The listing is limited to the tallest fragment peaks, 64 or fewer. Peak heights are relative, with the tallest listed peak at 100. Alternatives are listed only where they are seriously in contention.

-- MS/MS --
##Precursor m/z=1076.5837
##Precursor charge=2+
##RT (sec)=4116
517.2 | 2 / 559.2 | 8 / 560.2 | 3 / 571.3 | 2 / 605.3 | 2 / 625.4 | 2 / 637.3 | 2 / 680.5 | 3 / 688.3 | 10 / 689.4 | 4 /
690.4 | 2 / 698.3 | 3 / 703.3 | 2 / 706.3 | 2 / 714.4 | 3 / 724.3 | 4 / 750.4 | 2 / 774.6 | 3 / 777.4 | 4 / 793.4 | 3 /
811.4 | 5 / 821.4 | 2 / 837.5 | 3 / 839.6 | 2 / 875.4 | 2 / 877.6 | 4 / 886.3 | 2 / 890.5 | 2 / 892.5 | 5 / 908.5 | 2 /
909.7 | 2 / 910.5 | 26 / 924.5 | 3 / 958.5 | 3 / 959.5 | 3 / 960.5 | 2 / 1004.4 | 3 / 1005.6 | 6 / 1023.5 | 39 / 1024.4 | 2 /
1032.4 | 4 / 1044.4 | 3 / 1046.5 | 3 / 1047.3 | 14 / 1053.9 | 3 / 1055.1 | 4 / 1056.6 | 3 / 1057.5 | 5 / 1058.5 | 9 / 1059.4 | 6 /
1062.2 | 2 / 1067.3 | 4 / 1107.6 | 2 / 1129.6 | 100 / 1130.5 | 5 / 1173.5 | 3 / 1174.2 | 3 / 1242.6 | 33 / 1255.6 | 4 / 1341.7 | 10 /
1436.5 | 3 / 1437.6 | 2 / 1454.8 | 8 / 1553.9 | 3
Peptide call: ADSPVEVLVIPTNEDLTIAR (fairly confident, 90%)
PTMs: none
Calculated monoisotopic mass: 2151.1423 Da
Matched intensity: 64%
Protein's organism: Acidithiobacillus caldus
Measured neutral mass: 2151.153 Da
Fragment ions: [(688.3, "y6"), (1032.4, "y9"), (1129.6, "y10"), (1242.6, "y11"), (1341.7, "y12"), (1454.8, "y13"), (1553.9, "y14"), (777.4, "y14++"), (698.3, "b7"), (811.4, "b8"), (910.5, "b9"), (1023.5, "b10"), (793.4, "b8-H2O"), (892.5, "b9-H2O"), (1005.6, "b10-H2O"), (689.4, "y6 iso1"), (1024.4, "b10 iso1"), (1130.5, "y10 iso1")]

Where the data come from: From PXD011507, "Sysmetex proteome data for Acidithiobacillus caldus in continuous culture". Source species: Acidithiobacillus caldus. Protein digestion was performed with trypsin. Instrument used: LTQ Orbitrap Elite. Fragmentation used: CID. MS2 resolution: low (0.5 m/z tolerance).